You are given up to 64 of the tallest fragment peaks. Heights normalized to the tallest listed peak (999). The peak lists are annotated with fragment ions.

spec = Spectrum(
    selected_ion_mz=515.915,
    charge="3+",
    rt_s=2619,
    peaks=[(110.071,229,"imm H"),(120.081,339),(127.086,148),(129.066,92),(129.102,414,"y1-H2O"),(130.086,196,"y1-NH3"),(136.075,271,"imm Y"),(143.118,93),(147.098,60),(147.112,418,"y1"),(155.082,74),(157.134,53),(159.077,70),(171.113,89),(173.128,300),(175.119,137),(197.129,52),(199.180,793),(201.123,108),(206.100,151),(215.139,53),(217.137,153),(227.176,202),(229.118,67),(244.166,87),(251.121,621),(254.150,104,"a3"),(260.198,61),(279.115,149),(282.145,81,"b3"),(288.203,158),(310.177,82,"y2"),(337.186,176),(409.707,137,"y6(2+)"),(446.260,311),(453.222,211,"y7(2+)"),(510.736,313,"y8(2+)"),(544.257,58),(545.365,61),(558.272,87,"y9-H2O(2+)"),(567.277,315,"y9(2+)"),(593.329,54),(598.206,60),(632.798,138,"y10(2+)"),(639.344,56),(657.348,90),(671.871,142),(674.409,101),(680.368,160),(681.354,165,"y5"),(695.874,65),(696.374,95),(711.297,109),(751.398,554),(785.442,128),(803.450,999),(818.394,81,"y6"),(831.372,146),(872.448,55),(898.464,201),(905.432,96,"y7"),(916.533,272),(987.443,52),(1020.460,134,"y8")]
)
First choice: (-18.01)-EGLMLDSHEELYK
Estimated probability: 75%

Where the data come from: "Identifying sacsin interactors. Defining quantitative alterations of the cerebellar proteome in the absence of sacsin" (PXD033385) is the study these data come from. Organisms in this study: Homo sapiens and Mus musculus. Experimental condition: strain: C57BL/6; material: cerebellum; genotype: wild type; extract: whole tissue lysate (8 M urea); method: Orbitrap Exploris 480. Protein cleavage by trypsin. Note that fragmentation was by HCD.